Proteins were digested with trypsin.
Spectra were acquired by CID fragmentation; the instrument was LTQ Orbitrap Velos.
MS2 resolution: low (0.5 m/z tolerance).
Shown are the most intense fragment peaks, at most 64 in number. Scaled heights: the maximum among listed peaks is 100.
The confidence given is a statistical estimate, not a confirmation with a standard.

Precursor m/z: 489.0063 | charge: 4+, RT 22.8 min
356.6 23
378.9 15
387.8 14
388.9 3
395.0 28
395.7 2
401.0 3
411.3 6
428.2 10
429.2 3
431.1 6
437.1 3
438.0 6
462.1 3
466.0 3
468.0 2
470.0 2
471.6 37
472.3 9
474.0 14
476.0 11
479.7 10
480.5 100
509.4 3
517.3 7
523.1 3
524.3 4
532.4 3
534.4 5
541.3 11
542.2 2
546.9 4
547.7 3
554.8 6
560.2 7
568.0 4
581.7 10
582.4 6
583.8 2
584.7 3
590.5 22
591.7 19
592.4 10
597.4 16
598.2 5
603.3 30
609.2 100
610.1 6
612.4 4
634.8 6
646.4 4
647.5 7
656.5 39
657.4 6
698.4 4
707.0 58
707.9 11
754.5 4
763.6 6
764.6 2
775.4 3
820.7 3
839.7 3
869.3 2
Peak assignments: 517.3 [y4], 646.4 [y5 +E], 387.8 [y6^2+ +Q], 356.6 [y8^3+ +RH], 591.7 [y9^2+ +D], 395.0 [y9^3+], 656.5 [y10^2+ +E], 707.0 [y11^2+ +T], 471.6 [y11^3+], 609.2 [y15^3+], 428.2 [b4], 541.3 [b5 +L], 590.5 [b10^2+], 479.7 [b12^3+ +QE], 429.2 [b4 isotope], 542.2 [b5 isotope]
Best candidate: KGELLTEDRHQELQEK
Match confidence: confident
Modifications: none
Calculated monoisotopic mass: 1951.9963 Da
Precursor error: -0.1 ppm
Explained intensity: 51%
Bond coverage: 9 of 15
Neutral mass: 1951.996 Da